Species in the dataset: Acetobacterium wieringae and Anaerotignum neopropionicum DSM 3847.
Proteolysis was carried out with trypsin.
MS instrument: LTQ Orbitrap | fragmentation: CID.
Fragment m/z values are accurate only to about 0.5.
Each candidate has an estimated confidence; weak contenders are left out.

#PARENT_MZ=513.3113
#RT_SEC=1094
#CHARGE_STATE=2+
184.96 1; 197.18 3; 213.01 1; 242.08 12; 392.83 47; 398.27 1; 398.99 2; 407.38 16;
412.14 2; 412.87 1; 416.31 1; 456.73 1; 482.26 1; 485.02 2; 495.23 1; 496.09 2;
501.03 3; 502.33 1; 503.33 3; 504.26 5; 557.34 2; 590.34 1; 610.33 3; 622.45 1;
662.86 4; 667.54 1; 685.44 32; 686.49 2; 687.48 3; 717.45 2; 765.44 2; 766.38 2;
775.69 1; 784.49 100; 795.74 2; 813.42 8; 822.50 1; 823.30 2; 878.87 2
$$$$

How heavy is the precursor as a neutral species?
Mass (neutral) 1024.608 Da, computed as (m/z − 1.00728) × 2.

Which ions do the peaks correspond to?
y6	687.48
y7 +P	784.49
y7++	392.83
b2 +LK	242.08
precursor-H2O++	504.26

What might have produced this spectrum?
#1 LKPPFPAQK (secure, 98%)

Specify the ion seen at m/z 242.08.
mz=242.08; ion=b2; description=the first 2 residues (LK), charge 1+

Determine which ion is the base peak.
The annotation at m/z 784.49 is y7, which stands for the last 7 residues (PPFPAQK), charge 1+.